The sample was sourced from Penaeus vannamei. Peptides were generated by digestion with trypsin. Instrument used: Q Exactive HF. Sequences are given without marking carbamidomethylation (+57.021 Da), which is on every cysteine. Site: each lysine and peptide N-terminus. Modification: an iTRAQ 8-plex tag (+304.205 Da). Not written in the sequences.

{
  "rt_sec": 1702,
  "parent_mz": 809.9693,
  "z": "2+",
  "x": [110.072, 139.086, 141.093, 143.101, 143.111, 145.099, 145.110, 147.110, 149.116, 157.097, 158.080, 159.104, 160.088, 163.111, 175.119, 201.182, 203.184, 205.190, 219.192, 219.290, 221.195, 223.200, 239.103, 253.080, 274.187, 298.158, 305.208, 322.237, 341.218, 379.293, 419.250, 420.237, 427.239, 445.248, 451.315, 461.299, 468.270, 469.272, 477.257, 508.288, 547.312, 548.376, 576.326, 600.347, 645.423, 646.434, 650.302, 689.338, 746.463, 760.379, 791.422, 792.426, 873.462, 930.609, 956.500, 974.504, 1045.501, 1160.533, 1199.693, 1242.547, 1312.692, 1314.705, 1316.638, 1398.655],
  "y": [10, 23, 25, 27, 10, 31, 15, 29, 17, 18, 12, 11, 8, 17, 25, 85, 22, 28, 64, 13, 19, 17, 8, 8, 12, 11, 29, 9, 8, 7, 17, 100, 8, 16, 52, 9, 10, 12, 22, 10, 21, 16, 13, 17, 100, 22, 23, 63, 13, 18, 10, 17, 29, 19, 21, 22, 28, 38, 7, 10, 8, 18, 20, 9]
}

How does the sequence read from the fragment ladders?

The precursor sits at m/z 809.9693 with charge 2+, so the neutral mass is 1617.924 Da.

y-ion ladder, read starting at the C-terminus, from H2O plus a proton (19.018):
y1 451.315: +432.297 = K(+304.21)
y2 548.376: +97.061 = P
y3 645.423: +97.047 = P
y4 746.463: +101.040 = T
y? 1199.693: +453.230 = an open gap
The whole peptide (MH+) lies 419.24 above the last y ion, matching D with the terminal +304.21

We read the b series from the N-terminus, starting from a proton (1.007):
b1 420.237: +419.230 = D with the terminal +304.21
b2 477.257: +57.020 = G
b4 689.338: +212.081 = tentatively D + P, order unknown
b5 760.379: +71.041 = A
b6 873.462: +113.083 = L/I
b7 974.504: +101.042 = T
Delta mass, final b ion to full peptide (MH+ minus water): 626.42 = an open gap

Partial sequence: DG[212.081]ALTPPK. Mass does not tell L from I, so L stands for either.

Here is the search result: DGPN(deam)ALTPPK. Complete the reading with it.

212.081: PN(deam), 212.080 by calculation
Whole peptide: calculated 1617.919 Da, measured 1617.924.

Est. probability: 0.98
Interpreted peaks:
| m/z | ion |
|---|---|
| 420.24 | b1 |
| 451.32 | y1 |
| 477.26 | b2 |
| 548.38 | y2 |
| 600.35 | y9 2+ |
| 645.42 | y3 |
| 689.34 | b4 |
| 746.46 | y4 |
| 760.38 | b5 |
| 873.46 | b6 |
| 956.50 | b7-H2O |
| 974.50 | b7 |
| 1199.69 | y9 |